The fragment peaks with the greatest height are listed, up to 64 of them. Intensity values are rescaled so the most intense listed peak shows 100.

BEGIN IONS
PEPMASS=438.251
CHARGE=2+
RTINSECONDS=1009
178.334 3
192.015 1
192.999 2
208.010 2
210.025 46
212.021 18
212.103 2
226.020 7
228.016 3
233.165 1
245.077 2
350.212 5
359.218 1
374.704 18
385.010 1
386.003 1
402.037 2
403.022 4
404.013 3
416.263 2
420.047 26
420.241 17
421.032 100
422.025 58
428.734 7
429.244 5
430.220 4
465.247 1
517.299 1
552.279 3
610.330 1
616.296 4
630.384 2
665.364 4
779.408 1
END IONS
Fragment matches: 416.263 y3 +LQR | 359.218 y6^2+ +TSL | 350.212 y6-H2O^2+ | 429.244 p-H2O^2+
Proposed sequence: ASTSLLQR
Chance of being right: 0.90
Modifications: none
Chemical formula: C36H66N12O13
Monoisotopic mass: 874.4872 Da
Explained intensity: 4%
Bond coverage: 2 of 7
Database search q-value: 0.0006
Source protein: DNA translocase FtsK (ftsK, P64164)

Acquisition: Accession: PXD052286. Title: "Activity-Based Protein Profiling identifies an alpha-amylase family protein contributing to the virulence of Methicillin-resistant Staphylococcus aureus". Organism of origin: Staphylococcus aureus. Sample conditions: strain: USA300 JE2; material: cells; medium: tryptic soy agar with 100 mM MgCl2; time: 24 h growth; extract: streptavidin enrichment of probe-labelled proteins. Proteins were cut into peptides with trypsin. Note that the data were acquired on LTQ Orbitrap with CID fragmentation.